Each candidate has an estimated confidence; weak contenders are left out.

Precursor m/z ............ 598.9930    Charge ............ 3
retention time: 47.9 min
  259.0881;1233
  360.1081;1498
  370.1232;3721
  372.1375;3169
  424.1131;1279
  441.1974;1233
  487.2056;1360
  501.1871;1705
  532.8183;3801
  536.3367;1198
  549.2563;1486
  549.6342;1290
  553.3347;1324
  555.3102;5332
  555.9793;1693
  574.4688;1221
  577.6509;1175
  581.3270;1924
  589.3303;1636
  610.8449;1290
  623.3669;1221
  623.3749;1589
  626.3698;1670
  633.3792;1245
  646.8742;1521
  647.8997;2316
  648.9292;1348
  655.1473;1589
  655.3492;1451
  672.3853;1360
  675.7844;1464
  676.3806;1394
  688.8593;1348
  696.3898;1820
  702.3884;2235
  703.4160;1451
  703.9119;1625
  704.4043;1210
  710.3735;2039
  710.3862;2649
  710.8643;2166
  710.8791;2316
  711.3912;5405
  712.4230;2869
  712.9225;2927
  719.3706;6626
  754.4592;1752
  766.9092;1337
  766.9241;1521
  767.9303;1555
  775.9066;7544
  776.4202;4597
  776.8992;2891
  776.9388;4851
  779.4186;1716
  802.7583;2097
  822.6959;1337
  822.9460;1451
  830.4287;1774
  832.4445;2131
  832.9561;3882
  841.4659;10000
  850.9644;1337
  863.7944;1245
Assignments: 626.3698 -> y5 | 754.4592 -> y6 +K | 647.8997 -> y11^2 | 712.4230 -> y12^2 +E | 776.9388 -> y13^2 +E | 841.4659 -> y14^2 +E | 372.1375 -> b3 +(ac)-AEE | 501.1871 -> b4 +E | 710.3735 -> b12^2 | 775.9066 -> b13^2 +M | 832.4445 -> b14^2 +L | 703.4160 -> y12-H2O^2 | 703.9119 -> y12-NH3^2 | 767.9303 -> y13-H2O^2 | 832.9561 -> y14-NH3^2 | 487.2056 -> internal EEEV | 710.8791 -> b12^2 isotope | 712.9225 -> y12^2 isotope
Leading candidate: (ac)-AEEEVAKLEKHLMLL
Confidence: confident
Modified residues: acetylation on the N-terminus; Error: -1.4 ppm; Bond coverage: 9 of 14; From protein: Rabankyrin-5 (Ankfy1, Q810B6); Residues: 2-16

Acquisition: Organism(s): Mus musculus. The study builds a DIA-MS peptidomics workflow for mouse plasma, using organ-derived peptides to make empirical spectral libraries. Peptide extracts from plasma and eleven organs were acquired by DDA and DIA, used to build libraries, and then applied to plasma DIA data. Enzyme: none (no digestion step). Measurements were performed with timsTOF HT as the instrument.